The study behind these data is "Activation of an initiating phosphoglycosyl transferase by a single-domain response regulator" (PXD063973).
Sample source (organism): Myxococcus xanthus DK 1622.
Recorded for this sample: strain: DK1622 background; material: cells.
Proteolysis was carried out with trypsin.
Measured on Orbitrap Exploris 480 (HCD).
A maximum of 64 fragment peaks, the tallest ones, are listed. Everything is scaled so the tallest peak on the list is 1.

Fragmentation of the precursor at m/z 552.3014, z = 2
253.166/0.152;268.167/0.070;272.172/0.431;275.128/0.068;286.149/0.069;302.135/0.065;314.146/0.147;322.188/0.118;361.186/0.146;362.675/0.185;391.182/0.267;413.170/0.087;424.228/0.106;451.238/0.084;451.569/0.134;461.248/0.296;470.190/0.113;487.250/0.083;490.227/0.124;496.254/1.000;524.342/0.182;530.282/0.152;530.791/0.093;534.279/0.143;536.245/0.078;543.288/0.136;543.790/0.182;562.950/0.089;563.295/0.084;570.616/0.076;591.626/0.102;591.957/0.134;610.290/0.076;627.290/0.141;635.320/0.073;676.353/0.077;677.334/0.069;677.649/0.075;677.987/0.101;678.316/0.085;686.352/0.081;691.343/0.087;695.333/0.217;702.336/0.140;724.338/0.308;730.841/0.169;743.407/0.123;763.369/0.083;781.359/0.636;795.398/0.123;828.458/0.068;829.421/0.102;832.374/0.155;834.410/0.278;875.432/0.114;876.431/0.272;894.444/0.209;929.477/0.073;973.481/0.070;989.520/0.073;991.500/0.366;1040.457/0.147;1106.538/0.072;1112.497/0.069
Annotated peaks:
563.30 y(4)
763.37 y(6) +EA
834.41 y(7) +A
743.41 b(7)
929.48 b(8) +W
973.48 y(8)-NH3
487.25 y(8)-NH3 2+
253.17 b(2)-NH3
543.29 parent-H2O 2+
543.79 parent-NH3 2+
Likeliest peptide: LRAEATTWR [high, 90%]
PTMs: none
Molecular formula: C48H78N16O14
Mass error: -0.1 ppm
Share of listed intensity explained: 13%
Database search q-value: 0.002
Source protein: Glutamine-dependent NAD(+) synthetase (nadE, Q1CXA5)
Position in protein: 263-271
Taxon: Myxococcus xanthus
Measured neutral mass: 1102.588 Da